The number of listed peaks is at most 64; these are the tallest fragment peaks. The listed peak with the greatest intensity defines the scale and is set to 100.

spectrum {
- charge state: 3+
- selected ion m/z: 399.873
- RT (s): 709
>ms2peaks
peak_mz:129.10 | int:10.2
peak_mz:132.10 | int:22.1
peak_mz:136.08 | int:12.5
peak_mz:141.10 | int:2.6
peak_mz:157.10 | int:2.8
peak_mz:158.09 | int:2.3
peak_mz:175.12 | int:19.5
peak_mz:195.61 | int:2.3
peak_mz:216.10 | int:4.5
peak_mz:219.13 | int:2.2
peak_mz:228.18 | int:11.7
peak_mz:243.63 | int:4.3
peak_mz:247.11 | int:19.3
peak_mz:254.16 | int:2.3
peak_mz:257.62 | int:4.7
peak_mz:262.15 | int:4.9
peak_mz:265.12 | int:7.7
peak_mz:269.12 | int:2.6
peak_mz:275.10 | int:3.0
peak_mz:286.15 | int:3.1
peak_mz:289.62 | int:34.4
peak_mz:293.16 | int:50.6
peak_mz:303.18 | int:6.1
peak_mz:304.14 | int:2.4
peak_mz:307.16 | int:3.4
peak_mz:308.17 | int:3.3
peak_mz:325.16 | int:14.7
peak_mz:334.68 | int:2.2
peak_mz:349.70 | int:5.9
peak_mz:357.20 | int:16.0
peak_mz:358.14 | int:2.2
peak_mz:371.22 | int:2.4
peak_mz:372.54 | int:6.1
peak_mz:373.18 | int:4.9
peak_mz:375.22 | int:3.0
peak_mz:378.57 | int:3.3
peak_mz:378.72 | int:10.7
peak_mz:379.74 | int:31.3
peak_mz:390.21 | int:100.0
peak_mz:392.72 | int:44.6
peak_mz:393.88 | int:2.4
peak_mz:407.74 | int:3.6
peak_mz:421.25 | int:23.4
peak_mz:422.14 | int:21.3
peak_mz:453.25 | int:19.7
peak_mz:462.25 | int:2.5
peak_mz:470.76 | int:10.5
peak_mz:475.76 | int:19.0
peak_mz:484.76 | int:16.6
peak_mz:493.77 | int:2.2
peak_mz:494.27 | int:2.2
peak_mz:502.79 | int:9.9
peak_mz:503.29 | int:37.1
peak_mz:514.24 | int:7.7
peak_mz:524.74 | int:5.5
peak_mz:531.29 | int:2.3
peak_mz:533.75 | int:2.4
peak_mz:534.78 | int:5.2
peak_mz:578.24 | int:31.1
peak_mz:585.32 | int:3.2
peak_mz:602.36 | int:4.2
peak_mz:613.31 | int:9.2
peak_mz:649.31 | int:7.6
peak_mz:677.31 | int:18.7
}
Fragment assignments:
  175.12 y1
  303.18 y2
  390.21 y3
  195.61 y3(2+)
  503.29 y4
  602.36 y5
  379.74 y6(2+)
  453.25 y7(2+)
  534.78 y8(2+)
  158.09 y1-NH3
  286.15 y2-NH3
  373.18 y3-NH3
  371.22 y6-NH3(2+)
  421.25 y7-CH4SO(2+)
  502.79 y8-CH4SO(2+)
  275.10 b2-H2O
  422.14 b3-H2O
  578.24 b4-H2O
  289.62 b4-H2O(2+)
  677.31 b5-H2O
  265.12 a2
  216.10 int. SQ
  304.14 int. M[Oxidation]R
  136.08 imm(Y)
Likeliest peptide: EYM[Oxidation]RVISQR
Assignment confidence: 99%
Modified residues: oxidation on M3; Molecular formula: C50H84N16O16S; Theoretical neutral mass: 1196.5972 Da; Explained intensity: 54%; Bonds covered: 8 of 8; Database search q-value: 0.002; Protein match: Thioredoxin reductase-like selenoprotein T (SELENOT, P62341); Residues: 57-65; Protein's organism: Homo sapiens; Residues the ladder does not order: none

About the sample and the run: Sample from Homo sapiens. Digestion protocol: none (no protease). Recorded with HCD fragmentation (instrument: Q Exactive).